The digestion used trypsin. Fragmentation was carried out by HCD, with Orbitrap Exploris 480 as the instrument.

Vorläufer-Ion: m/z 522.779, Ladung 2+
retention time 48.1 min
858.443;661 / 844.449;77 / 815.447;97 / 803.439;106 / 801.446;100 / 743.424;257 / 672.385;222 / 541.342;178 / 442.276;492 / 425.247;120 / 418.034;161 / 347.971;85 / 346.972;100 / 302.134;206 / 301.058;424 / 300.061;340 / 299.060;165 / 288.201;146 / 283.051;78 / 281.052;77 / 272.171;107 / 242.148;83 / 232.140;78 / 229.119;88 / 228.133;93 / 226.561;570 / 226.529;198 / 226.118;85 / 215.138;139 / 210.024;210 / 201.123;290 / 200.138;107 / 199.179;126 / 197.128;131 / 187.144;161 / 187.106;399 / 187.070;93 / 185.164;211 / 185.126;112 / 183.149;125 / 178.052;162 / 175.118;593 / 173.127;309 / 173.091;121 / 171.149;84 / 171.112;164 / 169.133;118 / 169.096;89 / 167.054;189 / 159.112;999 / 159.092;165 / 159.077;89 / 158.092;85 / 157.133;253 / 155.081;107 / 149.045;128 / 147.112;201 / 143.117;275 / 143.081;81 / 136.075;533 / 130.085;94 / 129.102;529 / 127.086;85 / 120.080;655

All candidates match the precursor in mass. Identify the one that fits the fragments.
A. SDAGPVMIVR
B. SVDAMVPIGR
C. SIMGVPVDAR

B. Matched b and y fragment ions: 1 for A, 9 for B and 3 for C.

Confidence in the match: 99%
Identified fragments: y1-NH3 158.092, a2 159.112, b2-H2O 169.096, y1 175.118, b2 187.106, y2 232.140, b3 302.134, y4-NH3 425.247, y4 442.276, y5 541.342, y6 672.385, y7 743.424, y8 858.443